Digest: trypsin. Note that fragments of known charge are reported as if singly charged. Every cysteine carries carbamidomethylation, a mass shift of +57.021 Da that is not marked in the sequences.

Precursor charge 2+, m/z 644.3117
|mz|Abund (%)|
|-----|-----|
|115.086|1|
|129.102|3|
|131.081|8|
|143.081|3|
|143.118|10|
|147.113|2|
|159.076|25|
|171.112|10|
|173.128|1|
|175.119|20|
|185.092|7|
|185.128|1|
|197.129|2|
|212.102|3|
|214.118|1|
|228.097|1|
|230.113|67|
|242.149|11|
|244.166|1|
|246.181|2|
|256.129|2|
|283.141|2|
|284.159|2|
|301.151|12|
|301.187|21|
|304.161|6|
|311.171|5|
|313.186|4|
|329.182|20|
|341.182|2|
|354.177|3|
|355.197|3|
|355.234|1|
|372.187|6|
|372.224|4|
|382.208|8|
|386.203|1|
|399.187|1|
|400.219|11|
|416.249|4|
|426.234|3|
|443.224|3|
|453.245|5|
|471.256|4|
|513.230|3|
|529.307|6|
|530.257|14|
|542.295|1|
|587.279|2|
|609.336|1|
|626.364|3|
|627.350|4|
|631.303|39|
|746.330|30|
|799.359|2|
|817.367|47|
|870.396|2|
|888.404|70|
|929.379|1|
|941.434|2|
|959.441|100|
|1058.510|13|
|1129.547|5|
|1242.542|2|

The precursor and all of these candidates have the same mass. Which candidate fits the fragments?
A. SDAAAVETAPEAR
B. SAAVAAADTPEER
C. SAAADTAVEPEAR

Selected: B, SAAVAAADTPEER. Matched b and y ions per candidate: 1 for A, 16 for B and 7 for C.

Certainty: high
Fragment ions:
959.441 → y_9
888.404 → y_8
230.113 → b_3
817.367 → y_7
631.303 → y_5
746.330 → y_6
159.076 → b_2
301.187 → a_4
329.182 → b_4
175.119 → y_1
530.257 → y_4
1058.510 → y_10
242.149 → AAV internal
400.219 → b_5
143.118 → AV-CO internal
171.112 → AV internal
131.081 → a_2
382.208 → b_5-H2O
304.161 → y_2
453.245 → b_6-H2O
311.171 → b_4-H2O
1129.547 → y_11
471.256 → b_6
372.224 → a_5
313.186 → AAVA internal
513.230 → y_4-NH3
143.081 → AA internal
212.102 → b_3-H2O
799.359 → y_7-H2O
870.396 → y_8-H2O
941.434 → y_9-H2O
214.118 → AAA internal
115.086 → AA-CO internal
542.295 → b_7